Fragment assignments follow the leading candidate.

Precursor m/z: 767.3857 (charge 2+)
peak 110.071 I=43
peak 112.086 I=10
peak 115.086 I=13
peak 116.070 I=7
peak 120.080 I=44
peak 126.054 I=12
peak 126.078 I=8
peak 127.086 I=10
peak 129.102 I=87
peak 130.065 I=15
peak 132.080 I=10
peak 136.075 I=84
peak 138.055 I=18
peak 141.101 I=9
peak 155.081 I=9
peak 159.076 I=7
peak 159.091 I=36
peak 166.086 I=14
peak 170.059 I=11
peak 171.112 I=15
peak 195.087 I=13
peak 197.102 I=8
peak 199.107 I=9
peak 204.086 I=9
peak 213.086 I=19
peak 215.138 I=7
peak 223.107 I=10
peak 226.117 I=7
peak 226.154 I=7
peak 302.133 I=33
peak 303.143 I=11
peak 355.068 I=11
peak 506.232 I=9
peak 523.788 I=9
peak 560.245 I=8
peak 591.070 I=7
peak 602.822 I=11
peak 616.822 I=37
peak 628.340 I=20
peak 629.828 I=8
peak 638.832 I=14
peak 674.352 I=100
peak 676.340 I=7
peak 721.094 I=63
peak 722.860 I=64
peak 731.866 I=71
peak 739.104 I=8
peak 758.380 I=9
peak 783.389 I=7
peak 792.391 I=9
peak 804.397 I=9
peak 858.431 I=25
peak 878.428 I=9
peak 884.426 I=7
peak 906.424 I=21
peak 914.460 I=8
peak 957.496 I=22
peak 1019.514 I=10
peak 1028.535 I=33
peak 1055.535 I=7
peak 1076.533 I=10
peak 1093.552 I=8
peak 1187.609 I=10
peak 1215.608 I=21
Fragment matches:
y_3 +PDA: 302.133
y_6 +LGR: 628.340
y_8 +TE: 858.431
y_9 +V: 957.496
y_10 +A: 1028.535
y_12++ +YR: 674.352
b_4: 506.232
b_6 +AV: 676.340
b_8 +TE: 906.424
b_9 +L: 1019.514
b_10 +G: 1076.533
b_11++ +R: 616.822
b_13++ +PD: 722.860
b_5-NH3: 560.245
b_11-NH3: 1215.608
a_2: 159.076
precursor-H2O++: 758.380
int AV: 171.112
int PD: 213.086
imm. R-NH3: 112.086
imm. Y: 136.075
Peptide: GEYRAVTELGRPDA
Assignment confidence: 99%
Modifications: none; Precursor error: -1.0 ppm; Matched intensity: 45%; Cleavages seen: 9 of 13; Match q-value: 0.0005; From protein: HLA class II histocompatibility antigen, DR beta 5 chain (HLA-DRB5, Q30154); Position in protein: 74-87

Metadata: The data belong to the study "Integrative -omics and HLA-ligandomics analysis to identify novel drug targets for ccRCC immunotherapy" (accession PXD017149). Sample species: Homo sapiens. Experimental condition: material: tumor tissue; clinical group: clear cell renal cell carcinoma; extract: HLA class II peptides (Tü39 and L243 immunoprecipitation). Protease treatment was omitted before the peptides were measured. MS instrument: LTQ Orbitrap | fragmentation: HCD.